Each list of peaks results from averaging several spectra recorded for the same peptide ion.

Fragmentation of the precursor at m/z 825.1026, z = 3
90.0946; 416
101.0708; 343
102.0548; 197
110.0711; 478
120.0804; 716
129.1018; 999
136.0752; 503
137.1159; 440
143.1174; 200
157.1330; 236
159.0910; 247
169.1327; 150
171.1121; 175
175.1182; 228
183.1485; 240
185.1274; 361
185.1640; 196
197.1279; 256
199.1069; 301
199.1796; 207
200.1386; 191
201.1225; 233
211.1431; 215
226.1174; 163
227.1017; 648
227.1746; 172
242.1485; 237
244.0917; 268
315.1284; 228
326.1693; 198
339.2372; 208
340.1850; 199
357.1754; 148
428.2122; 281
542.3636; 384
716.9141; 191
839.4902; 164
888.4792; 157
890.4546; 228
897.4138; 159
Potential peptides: {"DFEAQLASTEKQVGNELAPLKGK": "60%"}
Annotation:
  101.07 Imm-Q
  102.05 Imm-E
  120.08 Imm-F
  129.10 y1-H2O
  542.36 y5

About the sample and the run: Taxonomy: Escherichia coli. Fragmentation by HCD.